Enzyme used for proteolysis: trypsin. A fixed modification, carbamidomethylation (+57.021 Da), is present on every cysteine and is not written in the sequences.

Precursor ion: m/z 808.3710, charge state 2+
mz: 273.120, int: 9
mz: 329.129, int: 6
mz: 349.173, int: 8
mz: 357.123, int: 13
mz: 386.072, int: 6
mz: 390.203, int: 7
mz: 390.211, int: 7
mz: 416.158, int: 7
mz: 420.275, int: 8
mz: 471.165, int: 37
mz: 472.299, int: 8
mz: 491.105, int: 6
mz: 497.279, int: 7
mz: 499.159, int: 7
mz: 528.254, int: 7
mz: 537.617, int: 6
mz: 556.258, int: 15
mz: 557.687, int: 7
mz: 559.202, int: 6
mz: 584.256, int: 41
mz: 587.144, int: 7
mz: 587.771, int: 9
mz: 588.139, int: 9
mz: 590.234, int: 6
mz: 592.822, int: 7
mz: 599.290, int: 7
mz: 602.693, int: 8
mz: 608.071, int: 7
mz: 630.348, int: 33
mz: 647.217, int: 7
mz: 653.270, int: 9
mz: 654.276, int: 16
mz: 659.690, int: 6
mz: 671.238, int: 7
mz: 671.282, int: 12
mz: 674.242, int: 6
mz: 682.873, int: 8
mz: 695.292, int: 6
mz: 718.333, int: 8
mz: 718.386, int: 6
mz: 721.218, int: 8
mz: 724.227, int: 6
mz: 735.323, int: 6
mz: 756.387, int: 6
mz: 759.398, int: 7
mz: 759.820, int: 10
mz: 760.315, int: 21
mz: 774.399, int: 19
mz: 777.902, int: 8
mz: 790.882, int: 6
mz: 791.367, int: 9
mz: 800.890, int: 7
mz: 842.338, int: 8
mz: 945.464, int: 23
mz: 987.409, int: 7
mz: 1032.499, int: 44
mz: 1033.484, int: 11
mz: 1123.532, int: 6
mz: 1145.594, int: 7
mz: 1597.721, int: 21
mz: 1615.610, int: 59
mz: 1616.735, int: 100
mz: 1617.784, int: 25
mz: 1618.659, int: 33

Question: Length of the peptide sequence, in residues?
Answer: Residue count: 15.

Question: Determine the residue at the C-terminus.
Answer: The residue is lysine (K).

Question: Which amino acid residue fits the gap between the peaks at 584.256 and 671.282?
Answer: They sit 87.026 apart, and that matches serine (S) (residue mass 87.032).

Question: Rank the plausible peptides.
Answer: IY(ph)NISGNGSPLADSK
Confidence: firm, 99%

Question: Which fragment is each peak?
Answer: 329.129 = a2 | 349.173 = y3 | 357.123 = b2 | 471.165 = b3 | 556.258 = a4 | 584.256 = b4 | 630.348 = y6 | 653.270 = b5-H2O | 671.282 = b5 | 756.387 = y8-H2O | 759.398 = prec-H3PO4++ | 774.399 = y8 | 842.338 = b7 | 945.464 = y10 | 1032.499 = y11 | 1145.594 = y12

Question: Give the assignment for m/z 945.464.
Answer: Ion y10 is the peak at m/z 945.464: the last 10 residues (GNGSPLADSK), charge 1+.

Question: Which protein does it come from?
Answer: Borealin (CDCA8, Q53HL2), residues 211 to 225.